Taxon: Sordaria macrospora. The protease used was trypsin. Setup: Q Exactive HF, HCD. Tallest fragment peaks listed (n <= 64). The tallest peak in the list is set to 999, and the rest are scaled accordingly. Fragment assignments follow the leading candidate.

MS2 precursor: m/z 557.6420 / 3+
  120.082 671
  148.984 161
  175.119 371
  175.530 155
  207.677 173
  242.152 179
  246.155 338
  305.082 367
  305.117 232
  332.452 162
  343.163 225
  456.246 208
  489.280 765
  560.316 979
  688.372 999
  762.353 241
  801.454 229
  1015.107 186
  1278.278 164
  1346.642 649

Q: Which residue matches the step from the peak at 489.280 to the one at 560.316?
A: Delta = 71.036; match: alanine (A) (residue mass 71.037).

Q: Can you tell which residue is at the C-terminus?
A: Arginine (R)

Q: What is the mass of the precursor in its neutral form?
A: 1669.904 Da, from (m/z − 1.00728) × 3.

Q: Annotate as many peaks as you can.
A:
mz,ion
175.119,y(1)+
489.280,y(4)+
560.316,y(5)+
688.372,y(6)+
801.454,y(7)+
343.163,b(3)+
456.246,b(4)+
242.152,int. LQ

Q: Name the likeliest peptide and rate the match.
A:
1. VNEIIDSVLQASVQR, confident, 99%

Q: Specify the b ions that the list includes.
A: b3 and b4.